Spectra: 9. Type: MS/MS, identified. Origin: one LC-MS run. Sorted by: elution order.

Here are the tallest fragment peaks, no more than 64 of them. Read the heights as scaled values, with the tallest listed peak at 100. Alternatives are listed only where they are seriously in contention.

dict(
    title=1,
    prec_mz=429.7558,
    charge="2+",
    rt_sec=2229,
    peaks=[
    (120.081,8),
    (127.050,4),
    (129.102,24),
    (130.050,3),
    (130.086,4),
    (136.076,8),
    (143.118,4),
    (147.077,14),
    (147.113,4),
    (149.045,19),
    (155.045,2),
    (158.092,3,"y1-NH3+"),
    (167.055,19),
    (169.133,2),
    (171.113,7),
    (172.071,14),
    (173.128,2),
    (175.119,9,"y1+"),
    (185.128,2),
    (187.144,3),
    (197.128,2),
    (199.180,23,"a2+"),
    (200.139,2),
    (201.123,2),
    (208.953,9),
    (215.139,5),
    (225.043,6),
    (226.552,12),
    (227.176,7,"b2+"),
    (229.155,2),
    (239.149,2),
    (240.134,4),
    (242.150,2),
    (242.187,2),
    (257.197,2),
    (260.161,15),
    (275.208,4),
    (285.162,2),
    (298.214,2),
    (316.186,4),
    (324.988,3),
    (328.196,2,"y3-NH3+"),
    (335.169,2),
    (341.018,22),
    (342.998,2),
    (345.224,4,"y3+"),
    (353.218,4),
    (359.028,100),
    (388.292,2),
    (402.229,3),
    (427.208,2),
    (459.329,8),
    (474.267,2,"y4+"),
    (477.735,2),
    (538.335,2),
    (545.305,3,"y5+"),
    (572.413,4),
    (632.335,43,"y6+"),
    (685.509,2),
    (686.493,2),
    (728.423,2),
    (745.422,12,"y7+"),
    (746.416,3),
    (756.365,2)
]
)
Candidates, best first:
1) ILSAEGIR: near certain
Modified residues: none | Calculated monoisotopic mass: 857.4971 Da | Explained intensity: 22% | Backbone bonds with an ion: 6 of 7 | Measured neutral mass: 857.497 Da | Residues the ladder does not order: G6-I7

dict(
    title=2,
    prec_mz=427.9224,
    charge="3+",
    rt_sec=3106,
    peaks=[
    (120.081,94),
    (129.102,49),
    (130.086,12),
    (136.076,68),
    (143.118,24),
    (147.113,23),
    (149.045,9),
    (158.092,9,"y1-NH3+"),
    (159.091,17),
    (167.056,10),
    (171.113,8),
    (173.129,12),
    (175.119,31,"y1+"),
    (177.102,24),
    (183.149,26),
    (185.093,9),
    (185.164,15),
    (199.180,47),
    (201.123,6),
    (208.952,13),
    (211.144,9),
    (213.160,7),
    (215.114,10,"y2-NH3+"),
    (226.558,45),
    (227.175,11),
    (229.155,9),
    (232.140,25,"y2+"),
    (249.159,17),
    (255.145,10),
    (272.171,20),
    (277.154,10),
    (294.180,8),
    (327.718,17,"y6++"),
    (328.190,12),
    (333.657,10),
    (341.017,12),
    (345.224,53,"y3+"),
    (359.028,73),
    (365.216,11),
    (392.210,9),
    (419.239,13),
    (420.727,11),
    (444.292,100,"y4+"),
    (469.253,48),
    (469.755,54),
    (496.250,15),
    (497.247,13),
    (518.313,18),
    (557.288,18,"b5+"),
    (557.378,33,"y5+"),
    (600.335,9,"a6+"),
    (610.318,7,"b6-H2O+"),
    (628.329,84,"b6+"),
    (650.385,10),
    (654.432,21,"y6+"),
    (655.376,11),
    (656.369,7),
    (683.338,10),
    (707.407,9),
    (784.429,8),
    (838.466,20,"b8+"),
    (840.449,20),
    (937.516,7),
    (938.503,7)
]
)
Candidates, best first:
1) KGELEAPIVIGR: near certain
Modified residues: none | Calculated monoisotopic mass: 1280.7452 Da | Explained intensity: 30% | Backbone bonds with an ion: 7 of 11 | Measured neutral mass: 1280.745 Da | Residues the ladder does not order: K1-E5

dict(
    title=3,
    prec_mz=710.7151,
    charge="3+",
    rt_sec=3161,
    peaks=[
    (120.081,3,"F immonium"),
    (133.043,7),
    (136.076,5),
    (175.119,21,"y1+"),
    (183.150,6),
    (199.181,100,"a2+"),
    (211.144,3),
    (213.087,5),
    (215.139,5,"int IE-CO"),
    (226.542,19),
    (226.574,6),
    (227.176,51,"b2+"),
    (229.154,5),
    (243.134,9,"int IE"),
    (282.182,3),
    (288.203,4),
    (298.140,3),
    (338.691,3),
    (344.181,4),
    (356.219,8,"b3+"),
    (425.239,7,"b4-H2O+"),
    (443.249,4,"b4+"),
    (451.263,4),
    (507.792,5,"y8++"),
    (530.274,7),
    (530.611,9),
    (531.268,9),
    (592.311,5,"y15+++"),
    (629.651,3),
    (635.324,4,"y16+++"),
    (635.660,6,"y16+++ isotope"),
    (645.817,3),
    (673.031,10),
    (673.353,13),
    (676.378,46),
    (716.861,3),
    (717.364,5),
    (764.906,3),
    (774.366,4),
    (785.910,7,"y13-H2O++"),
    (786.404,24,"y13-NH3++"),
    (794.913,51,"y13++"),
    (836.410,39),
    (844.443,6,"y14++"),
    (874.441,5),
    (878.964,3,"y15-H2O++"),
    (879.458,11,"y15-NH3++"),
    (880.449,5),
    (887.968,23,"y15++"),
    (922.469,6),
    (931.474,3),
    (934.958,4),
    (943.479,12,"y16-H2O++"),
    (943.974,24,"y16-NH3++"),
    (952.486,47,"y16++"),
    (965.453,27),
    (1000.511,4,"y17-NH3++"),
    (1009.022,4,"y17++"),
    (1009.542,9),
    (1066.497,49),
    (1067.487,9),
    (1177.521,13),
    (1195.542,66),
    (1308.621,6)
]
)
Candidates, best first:
1) LIESVPNFSEGRREEIVR: very likely
Modified residues: none | Calculated monoisotopic mass: 2129.1229 Da | Explained intensity: 51% | Backbone bonds with an ion: 7 of 17 | Measured neutral mass: 2129.123 Da | Residues the ladder does not order: P6-E10, G11-V17

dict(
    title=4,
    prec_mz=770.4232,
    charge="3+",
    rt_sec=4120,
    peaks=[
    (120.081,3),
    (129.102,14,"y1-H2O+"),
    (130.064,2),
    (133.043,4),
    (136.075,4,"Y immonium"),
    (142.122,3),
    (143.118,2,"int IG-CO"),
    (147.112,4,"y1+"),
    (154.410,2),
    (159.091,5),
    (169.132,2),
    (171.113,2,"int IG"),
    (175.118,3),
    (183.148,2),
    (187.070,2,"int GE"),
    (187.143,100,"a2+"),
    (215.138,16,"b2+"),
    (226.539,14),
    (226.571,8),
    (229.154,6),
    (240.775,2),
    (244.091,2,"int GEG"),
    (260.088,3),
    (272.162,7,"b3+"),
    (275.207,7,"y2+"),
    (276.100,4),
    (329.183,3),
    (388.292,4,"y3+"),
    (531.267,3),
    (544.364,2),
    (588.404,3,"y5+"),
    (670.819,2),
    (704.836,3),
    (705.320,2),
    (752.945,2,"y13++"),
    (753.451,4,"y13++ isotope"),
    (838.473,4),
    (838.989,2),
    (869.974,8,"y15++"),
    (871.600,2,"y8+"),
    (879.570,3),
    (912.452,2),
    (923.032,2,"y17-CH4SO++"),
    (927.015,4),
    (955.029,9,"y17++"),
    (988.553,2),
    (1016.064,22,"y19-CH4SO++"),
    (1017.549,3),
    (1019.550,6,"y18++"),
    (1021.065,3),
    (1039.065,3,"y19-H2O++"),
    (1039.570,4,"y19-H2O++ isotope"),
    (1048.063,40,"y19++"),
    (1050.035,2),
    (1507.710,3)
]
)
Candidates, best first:
1) TIGEGLSM[Oxidation]GERYQLAVSLLKK: near certain
Modified residues: oxidation on M8 | Calculated monoisotopic mass: 2308.2461 Da | Explained intensity: 72% | Backbone bonds with an ion: 10 of 20 | Measured neutral mass: 2308.248 Da | Residues the ladder does not order: T1-I2, G5-L6, S7-M8, G9-Q13, L14-V16, S17-L18

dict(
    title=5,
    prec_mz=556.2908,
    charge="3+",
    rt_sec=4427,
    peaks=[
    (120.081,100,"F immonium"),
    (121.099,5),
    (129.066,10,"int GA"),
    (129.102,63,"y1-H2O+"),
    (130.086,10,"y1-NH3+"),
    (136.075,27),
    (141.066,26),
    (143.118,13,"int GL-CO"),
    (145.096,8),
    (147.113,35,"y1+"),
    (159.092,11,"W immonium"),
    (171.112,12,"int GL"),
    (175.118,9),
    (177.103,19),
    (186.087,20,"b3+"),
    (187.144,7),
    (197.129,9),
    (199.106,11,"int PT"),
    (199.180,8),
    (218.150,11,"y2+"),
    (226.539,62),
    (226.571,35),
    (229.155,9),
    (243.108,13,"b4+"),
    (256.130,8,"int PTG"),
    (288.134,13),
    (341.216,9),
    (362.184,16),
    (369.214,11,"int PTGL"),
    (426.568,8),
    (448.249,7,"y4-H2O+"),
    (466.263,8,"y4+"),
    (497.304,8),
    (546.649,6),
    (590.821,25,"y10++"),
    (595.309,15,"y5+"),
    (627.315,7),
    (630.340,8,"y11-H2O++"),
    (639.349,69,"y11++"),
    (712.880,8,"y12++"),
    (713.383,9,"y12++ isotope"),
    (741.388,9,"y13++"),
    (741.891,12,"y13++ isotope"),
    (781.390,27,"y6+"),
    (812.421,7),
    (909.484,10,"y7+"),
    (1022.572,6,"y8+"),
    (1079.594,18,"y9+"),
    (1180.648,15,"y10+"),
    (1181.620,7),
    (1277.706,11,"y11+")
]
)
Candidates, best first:
1) GGAGFPTGLKWEFTAK: near certain
Modified residues: none | Calculated monoisotopic mass: 1665.8515 Da | Explained intensity: 66% | Backbone bonds with an ion: 12 of 15 | Measured neutral mass: 1665.851 Da | Residues the ladder does not order: G1-A3, F13-T14

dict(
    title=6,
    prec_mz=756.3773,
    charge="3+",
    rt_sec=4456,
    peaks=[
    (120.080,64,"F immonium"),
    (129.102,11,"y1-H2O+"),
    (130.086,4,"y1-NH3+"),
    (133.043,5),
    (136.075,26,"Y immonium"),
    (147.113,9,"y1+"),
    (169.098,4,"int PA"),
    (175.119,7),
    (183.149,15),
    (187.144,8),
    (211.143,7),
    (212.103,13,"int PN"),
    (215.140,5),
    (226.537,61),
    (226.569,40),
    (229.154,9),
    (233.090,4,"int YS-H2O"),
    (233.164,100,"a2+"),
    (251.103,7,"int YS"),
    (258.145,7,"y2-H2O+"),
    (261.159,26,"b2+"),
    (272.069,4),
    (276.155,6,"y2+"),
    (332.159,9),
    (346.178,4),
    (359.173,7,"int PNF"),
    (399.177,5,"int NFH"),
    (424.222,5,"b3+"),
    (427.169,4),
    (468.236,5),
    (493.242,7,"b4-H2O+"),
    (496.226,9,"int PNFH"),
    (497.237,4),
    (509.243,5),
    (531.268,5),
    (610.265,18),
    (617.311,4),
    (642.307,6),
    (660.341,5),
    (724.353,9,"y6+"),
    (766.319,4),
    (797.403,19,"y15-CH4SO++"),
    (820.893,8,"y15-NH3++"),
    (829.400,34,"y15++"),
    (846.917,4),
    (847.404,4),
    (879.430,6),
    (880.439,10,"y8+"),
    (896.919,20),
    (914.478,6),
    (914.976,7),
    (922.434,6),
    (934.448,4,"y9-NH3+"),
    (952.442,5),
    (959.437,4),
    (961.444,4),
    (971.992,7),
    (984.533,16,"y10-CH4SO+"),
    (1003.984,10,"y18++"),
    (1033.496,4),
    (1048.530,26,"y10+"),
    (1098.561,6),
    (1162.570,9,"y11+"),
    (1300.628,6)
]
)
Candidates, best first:
1) FIYSVPNFHNPAGVTM[Oxidation]SLEK: very likely
Modified residues: oxidation on M16 | Calculated monoisotopic mass: 2266.1092 Da | Explained intensity: 59% | Backbone bonds with an ion: 9 of 19 | Measured neutral mass: 2266.110 Da | Residues the ladder does not order: F1-I2, S4-V5, P6-H9, P11-A12, G13-V14, T15-L18

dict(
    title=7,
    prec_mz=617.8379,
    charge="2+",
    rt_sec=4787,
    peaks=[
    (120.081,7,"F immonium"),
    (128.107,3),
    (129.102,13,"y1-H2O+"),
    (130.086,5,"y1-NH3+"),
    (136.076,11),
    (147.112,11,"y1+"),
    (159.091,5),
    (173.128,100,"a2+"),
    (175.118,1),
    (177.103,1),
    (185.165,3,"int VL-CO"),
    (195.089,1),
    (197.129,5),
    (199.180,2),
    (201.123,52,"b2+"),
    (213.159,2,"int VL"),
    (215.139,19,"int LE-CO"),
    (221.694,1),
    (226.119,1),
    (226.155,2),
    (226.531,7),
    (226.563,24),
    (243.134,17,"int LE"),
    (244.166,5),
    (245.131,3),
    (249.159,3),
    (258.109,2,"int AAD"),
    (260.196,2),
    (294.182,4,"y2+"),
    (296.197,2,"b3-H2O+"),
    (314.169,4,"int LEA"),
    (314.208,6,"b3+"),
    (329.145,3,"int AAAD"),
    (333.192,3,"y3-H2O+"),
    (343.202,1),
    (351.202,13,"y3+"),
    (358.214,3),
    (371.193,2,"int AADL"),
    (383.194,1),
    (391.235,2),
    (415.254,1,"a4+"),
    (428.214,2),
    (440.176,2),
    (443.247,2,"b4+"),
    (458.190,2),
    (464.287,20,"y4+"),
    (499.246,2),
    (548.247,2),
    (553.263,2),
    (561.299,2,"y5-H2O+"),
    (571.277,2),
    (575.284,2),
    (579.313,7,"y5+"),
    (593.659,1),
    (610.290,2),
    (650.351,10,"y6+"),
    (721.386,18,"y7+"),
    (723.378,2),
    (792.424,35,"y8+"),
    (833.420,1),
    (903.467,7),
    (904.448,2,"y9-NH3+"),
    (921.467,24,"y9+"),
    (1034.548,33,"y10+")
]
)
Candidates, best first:
1) TVLEAAADLGFK: near certain
Modified residues: none | Calculated monoisotopic mass: 1233.6605 Da | Explained intensity: 79% | Backbone bonds with an ion: 10 of 11 | Measured neutral mass: 1233.661 Da | Residues the ladder does not order: T1-V2

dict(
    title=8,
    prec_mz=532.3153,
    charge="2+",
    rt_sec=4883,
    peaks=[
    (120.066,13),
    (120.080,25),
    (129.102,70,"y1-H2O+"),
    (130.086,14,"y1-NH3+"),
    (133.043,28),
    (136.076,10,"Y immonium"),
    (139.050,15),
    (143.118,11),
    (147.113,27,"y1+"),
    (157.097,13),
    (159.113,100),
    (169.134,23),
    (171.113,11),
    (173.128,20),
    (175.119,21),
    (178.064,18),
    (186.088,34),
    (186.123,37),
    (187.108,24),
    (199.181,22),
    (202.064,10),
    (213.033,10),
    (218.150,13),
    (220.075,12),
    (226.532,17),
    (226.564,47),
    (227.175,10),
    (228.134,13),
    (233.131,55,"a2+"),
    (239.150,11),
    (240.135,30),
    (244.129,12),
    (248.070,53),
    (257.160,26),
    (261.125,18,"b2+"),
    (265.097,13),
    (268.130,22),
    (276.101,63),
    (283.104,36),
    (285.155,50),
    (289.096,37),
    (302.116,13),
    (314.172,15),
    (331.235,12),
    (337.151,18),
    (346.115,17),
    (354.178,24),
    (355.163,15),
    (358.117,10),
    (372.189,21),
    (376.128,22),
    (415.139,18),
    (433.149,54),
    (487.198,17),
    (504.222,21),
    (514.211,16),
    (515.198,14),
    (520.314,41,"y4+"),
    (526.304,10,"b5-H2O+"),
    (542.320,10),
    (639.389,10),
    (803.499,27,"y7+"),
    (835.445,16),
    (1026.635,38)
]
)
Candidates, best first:
1) M[Oxidation]IGLLPYLK: very likely
Modified residues: oxidation on M1 | Calculated monoisotopic mass: 1062.6147 Da | Explained intensity: 18% | Backbone bonds with an ion: 3 of 8 | Measured neutral mass: 1062.616 Da | Residues the ladder does not order: M1-I2, G3-L5, P6-L8

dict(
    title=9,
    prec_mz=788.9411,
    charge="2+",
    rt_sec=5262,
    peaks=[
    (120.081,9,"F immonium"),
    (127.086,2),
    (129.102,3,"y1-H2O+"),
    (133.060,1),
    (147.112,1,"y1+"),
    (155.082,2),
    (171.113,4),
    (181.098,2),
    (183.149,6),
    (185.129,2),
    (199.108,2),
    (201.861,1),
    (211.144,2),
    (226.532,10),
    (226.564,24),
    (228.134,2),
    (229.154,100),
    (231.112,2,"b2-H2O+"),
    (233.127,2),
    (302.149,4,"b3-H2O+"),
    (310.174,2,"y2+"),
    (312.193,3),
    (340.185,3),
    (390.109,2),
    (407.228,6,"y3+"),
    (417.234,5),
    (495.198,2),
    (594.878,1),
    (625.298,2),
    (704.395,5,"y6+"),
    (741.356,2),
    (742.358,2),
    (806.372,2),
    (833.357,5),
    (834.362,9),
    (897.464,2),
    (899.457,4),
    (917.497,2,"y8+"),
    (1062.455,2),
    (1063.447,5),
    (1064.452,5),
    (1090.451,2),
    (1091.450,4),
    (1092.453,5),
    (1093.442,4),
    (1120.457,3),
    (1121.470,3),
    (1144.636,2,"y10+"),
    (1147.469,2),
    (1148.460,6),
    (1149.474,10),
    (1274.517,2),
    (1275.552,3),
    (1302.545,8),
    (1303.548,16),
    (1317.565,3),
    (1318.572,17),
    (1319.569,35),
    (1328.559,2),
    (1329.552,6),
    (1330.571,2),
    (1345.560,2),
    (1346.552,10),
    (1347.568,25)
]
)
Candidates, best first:
1) FTALNINVPSIPYK: very likely
Modified residues: none | Calculated monoisotopic mass: 1575.8661 Da | Explained intensity: 9% | Backbone bonds with an ion: 6 of 13 | Measured neutral mass: 1575.868 Da | Residues the ladder does not order: F1-L4, N5-I6, N7-V8, P9-I11

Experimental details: The sample material stems from Fervidobacterium changbaicum. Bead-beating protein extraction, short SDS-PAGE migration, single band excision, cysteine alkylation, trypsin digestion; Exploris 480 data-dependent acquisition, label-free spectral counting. Protease for the digest: trypsin. The measurements were made on Orbitrap Exploris 480.